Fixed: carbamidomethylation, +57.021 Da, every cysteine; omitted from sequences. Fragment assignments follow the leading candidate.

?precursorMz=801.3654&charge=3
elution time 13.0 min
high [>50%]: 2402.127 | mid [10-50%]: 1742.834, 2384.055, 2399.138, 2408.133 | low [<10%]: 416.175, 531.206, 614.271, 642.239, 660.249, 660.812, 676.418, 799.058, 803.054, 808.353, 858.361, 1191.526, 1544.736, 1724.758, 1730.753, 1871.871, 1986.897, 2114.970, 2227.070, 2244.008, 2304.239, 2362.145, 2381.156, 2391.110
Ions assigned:
* 808.35 = y5
* 1191.53 = y9
* 1544.74 = y12 +PQK
* 1742.83 = y14 +PT
* 1871.87 = y15 +E
* 1986.90 = y16 +D
* 2114.97 = y17 +Q
* 2244.01 = y18 +E
* 416.18 = b4
* 531.21 = b5 +D
* 660.25 = b6 +E
* 858.36 = b8 +PT
* 642.24 = b6-H2O
Match: ASEQDEPTPQKPQSAFYYCR, 0.90
Chemical formula: C104H152N28O36S | Monoisotopic mass: 2401.0645 Da | Cleavages seen: 8 of 19 | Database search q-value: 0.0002 | Protein match: Ral GTPase-activating protein subunit alpha-1 (Ralgapa1, Q6GYP7) | Protein positions: 1746-1765 | Taxon: Mus musculus | Order taken from the database: A1-S2, P7-T8, P9-K11, P12-A15, F16-R20

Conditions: The origin of the sample is Mus musculus. Experimental condition: extract: BONCAT-labelled protein enrichment (DBCO beads). The digest was prepared with trypsin. Spectrometer: timsTOF Pro.